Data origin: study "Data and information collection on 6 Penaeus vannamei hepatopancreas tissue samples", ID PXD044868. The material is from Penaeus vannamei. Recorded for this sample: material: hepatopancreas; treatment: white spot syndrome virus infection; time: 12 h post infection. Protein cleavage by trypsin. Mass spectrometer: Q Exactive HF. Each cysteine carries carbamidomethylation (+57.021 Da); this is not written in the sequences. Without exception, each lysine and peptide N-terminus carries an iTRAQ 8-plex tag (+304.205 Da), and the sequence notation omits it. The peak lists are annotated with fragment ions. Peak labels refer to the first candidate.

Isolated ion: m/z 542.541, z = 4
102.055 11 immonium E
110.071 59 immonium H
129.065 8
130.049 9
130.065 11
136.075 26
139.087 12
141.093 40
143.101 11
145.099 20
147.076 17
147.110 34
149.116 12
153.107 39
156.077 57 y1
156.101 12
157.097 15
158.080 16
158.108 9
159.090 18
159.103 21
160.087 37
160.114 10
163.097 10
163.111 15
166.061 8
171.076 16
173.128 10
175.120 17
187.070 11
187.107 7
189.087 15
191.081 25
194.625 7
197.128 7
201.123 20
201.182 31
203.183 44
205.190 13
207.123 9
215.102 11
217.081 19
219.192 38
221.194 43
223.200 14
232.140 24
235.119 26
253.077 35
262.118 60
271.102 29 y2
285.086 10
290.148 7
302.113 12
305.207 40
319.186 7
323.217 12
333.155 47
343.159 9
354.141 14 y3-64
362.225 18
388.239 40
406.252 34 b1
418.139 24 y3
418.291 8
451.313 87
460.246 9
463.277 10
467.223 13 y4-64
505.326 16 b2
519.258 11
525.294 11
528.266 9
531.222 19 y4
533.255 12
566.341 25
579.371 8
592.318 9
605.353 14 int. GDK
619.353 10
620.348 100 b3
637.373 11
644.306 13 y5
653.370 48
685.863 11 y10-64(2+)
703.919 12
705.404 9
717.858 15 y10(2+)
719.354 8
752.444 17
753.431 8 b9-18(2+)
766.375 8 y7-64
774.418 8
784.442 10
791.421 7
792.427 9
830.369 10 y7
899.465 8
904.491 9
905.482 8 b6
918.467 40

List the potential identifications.
TVDLGDKGEIIM[+15.9949]DH
Reliability: very high, 99%

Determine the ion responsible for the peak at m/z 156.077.
m/z 156.077 represents y1, namely the last residue (H), charge 1+.

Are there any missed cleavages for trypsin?
Count: 1. Location: after K7.